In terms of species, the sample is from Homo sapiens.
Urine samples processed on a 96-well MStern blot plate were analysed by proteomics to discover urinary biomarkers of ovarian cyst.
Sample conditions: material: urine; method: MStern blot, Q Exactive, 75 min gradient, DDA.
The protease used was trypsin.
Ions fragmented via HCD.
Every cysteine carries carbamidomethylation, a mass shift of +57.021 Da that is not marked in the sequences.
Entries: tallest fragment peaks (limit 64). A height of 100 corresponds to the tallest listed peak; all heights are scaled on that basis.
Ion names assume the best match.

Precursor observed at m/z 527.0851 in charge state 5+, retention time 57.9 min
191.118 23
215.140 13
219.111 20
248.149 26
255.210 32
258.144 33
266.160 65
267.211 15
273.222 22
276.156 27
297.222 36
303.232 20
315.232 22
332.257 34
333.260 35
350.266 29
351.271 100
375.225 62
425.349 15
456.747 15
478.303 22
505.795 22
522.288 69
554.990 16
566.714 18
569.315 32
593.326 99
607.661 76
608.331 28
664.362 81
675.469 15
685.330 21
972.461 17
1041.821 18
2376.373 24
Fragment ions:
276.156: y2
375.225: y3
522.288: y4
593.326: y5
664.362: y6
266.160: b2
569.315: b15(3+)
607.661: b16(3+)
258.144: y2-H2O
248.149: b2-H2O
191.118: internal FA-CO
219.111: internal FA
Sequences that fit:
  HKPKATKEQLKAVMDDFAAFVEK [90%]
Mods: none | Chemical formula: C119H191N31O34S | Theoretical neutral mass: 2630.3890 Da | Precursor error: +0.0 ppm | Matched intensity: 51% | Protein's organism: Homo sapiens